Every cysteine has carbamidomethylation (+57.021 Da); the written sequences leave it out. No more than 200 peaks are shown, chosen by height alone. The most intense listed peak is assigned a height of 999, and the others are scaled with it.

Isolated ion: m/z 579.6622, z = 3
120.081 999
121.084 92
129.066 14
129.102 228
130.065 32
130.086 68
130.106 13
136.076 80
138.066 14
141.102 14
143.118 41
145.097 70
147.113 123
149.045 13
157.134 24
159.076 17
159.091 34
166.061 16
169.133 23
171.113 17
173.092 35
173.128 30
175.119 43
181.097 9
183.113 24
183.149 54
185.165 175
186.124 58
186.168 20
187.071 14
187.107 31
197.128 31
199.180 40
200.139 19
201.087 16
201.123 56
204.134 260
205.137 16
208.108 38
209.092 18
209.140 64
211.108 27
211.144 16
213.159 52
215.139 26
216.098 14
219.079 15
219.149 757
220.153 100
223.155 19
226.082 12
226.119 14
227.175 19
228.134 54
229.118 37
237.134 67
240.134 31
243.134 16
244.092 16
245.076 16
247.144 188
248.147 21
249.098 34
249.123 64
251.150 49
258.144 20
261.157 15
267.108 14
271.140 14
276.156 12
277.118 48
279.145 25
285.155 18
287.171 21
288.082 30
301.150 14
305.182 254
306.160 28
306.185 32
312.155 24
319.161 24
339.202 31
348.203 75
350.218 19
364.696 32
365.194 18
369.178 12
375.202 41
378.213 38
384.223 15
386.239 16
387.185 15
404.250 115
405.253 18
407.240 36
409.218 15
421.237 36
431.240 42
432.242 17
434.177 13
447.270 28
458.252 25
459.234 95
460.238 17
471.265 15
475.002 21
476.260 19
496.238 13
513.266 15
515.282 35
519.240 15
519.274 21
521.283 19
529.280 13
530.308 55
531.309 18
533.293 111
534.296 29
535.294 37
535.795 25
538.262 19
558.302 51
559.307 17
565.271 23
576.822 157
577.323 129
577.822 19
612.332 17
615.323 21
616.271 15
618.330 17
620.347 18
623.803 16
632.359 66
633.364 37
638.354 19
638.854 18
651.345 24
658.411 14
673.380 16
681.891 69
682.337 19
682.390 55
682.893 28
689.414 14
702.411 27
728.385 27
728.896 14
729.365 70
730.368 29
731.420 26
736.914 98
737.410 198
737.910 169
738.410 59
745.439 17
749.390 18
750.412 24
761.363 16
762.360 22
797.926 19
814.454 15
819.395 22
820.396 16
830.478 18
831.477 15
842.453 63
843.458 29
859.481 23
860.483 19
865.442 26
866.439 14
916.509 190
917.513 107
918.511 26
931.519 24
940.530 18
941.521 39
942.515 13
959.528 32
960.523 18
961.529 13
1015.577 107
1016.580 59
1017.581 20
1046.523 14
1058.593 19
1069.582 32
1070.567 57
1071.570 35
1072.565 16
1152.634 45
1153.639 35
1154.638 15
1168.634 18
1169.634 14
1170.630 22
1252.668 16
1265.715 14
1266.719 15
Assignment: FVQPIHVGNLVEVTGK
Certainty: very strong
Modifications: none
Chemical formula: C80H129N21O22
Theoretical neutral mass: 1735.9621 Da
Mass error: +1.5 ppm
Bond coverage: 14 of 15
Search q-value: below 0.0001
Source protein: Thioesterase (VSAL_I1334, B6EKD5)
Location: 60-75
Taxon: Aliivibrio salmonicida
Neutral mass: 1735.965 Da
Peak labels: 120.081 [immonium F] | 121.084 [immonium F M+1] | 129.102 [y1-H2O] | 130.086 [y1-NH3] | 130.106 [y1-H2O M+1] | 147.113 [y1] | 159.076 [internal TG] | 173.128 [internal VT-CO] | 183.113 [internal VT-H2O] | 183.149 [internal PI-CO] | 185.165 [internal LV-CO] | 186.124 [y2-H2O] | 186.168 [internal LV-CO M+1] | 187.107 [y2-NH3] | 200.139 [internal VQ-CO] | 201.123 [internal VT] | 204.134 [y2] | 205.137 [y2 M+1] | 209.140 [internal HV-CO] | 211.108 [internal VE-H2O] | 211.144 [internal PI] | 213.159 [internal LV] | 219.149 [a2] | 220.153 [a2 M+1] | 223.155 [internal IH-CO] | 226.119 [internal QP] | 228.134 [internal VQ] | 229.118 [internal VE] | 237.134 [internal HV] | 247.144 [b2] | 248.147 [b2 M+1] | 251.150 [internal IH] | 258.144 [y5-H2O++] | 271.140 [internal VGN] | 285.155 [internal GNL] | 287.171 [y3-H2O] | 305.182 [y3] | 306.185 [y3 M+1] | 339.202 [internal QPI] | 348.203 [internal PIH] | 350.218 [internal IHV] | 375.202 [b3] | 384.223 [internal VGNL] | 386.239 [y4-H2O] | 387.185 [internal EVTG] | 404.250 [y4] | 405.253 [y4 M+1] | 407.240 [internal IHVG] | 447.270 [internal PIHV] | 476.260 [internal QPIH] | 515.282 [y5-H2O] | 533.293 [y5] | 534.296 [y5 M+1] | 576.822 [y11++] | 577.323 [y11++ M+1] | 577.822 [y11++ M+2] | 632.359 [y6] | 633.364 [y6 M+1] | 673.380 [y13-NH3++] | 681.891 [y13++] | 682.390 [y13++ M+1] | 682.893 [y13++ M+2] | 736.914 [y14-H2O++] | 737.410 [y14-NH3++] | 737.910 [y14-NH3++ M+1] | 738.410 [y14-NH3++ M+2] | 745.439 [y7] | 859.481 [y8] | 860.483 [y8 M+1] | 916.509 [y9] | 917.513 [y9 M+1] | 918.511 [y9 M+2] | 1015.577 [y10] | 1016.580 [y10 M+1] | 1017.581 [y10 M+2] | 1152.634 [y11] | 1153.639 [y11 M+1] | 1154.638 [y11 M+2] | 1265.715 [y12] | 1266.719 [y12 M+1]

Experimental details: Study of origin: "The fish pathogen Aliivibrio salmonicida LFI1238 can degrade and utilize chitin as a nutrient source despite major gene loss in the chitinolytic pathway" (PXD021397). The sample was prepared from Aliivibrio salmonicida LFI1238. Sample details: strain: LFI1238; medium: minimal medium with 1% beta-chitin as sole carbon source; time: mid-exponential phase. Digestion was done with trypsin. Mass spectrometer: Q Exactive. Fragmentation method: HCD.